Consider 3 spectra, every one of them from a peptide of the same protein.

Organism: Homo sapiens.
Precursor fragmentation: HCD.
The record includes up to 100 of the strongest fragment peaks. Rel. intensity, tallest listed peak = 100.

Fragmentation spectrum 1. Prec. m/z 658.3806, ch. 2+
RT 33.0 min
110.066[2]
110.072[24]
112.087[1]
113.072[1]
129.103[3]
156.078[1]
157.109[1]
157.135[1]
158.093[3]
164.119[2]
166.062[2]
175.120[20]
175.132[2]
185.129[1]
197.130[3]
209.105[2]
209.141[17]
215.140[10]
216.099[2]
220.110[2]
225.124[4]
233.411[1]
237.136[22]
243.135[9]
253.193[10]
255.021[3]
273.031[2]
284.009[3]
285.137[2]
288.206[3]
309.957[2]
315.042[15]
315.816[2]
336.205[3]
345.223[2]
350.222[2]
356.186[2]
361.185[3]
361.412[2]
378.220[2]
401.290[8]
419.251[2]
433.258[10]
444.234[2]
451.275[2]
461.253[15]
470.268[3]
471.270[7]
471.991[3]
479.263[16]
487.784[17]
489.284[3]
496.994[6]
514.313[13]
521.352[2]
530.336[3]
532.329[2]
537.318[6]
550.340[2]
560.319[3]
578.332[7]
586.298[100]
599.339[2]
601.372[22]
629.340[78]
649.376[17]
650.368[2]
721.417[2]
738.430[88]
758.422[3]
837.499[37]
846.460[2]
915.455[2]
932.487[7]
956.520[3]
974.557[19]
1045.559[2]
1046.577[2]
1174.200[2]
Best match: ELVHVHAELLR, probability 99%
Marked peaks: imm H at 110.072; imm R-NH3 at 112.087; y1-H2O at 157.109; y1-NH3 at 158.093; y1 at 175.120; internal HA at 209.105; internal VH-CO at 209.141; a2 at 215.140; b2-H2O at 225.124; internal VH at 237.136; b2 at 243.135; y2 at 288.206; internal VHV at 336.205; internal LVH at 350.222; y3 at 401.290; y7(2+) at 419.251; b4-H2O at 461.253; b4 at 479.263; y8(2+) at 487.784; y4 at 530.336; y9(2+) at 537.318; a5 at 550.340; b5-H2O at 560.319; b5 at 578.332; y5 at 601.372; precursor-H2O(2+) at 649.376; y6 at 738.430; y7 at 837.499; y8 at 974.557

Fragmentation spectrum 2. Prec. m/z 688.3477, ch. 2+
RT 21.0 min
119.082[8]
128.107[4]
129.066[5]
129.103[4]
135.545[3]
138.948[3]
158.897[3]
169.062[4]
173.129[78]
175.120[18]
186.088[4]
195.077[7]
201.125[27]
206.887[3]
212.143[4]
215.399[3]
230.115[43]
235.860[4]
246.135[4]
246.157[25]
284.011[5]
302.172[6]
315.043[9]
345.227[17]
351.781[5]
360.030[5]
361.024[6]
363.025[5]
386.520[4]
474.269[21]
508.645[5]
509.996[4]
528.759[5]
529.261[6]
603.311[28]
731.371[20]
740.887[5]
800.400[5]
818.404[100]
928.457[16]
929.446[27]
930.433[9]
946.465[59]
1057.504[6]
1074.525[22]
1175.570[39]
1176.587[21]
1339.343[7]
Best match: TVTQQSQEEVAR, probability 99%
Marked peaks: a2 at 173.129; y1 at 175.120; b2 at 201.125; internal TQ at 230.115; y2 at 246.157; b3 at 302.172; y3 at 345.227; y4 at 474.269; y9-H2O(2+) at 528.759; y9-H2O(2+)+i at 529.261; y5 at 603.311; y6 at 731.371; y7-H2O at 800.400; y7 at 818.404; y8-H2O at 928.457; y8 at 946.465; y9-NH3 at 1057.504; y9 at 1074.525; y10 at 1175.570

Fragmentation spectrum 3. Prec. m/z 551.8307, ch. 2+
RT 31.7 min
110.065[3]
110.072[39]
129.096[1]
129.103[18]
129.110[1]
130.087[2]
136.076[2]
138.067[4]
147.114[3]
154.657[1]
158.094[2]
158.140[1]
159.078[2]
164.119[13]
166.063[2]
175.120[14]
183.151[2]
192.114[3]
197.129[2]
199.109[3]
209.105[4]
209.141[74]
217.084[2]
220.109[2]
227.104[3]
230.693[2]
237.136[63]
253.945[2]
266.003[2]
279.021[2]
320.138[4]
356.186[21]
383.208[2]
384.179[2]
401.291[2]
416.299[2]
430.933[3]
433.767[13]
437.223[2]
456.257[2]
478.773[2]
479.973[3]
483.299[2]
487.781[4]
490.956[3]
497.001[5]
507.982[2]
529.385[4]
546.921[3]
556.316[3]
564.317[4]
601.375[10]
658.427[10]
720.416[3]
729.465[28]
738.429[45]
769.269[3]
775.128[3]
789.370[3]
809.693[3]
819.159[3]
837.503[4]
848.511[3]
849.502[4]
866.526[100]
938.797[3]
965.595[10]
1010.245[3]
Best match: HVHAELLRK, probability 99%
Marked peaks: imm H at 110.072; y1-H2O at 129.103; y1-NH3 at 130.087; y1 at 147.114; internal HA at 209.105; a2 at 209.141; b2 at 237.136; b3-H2O at 356.186; y3 at 416.299; y7(2+) at 433.767; b8(2+) at 478.773; y8(2+) at 483.299; y4 at 529.385; y5 at 658.427; y6 at 729.465; y7-H2O at 848.511; y7-NH3 at 849.502; y7 at 866.526; y8 at 965.595

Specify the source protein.
Huntingtin-interacting protein 1-related protein (HIP1R, O75146).

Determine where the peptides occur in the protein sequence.
ELVHVHAELLR (456-466), HVHAELLRK (459-467), TVTQQSQEEVAR (476-487).

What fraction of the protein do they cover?
They cover 2% of the protein, 24 of its 1068 residues.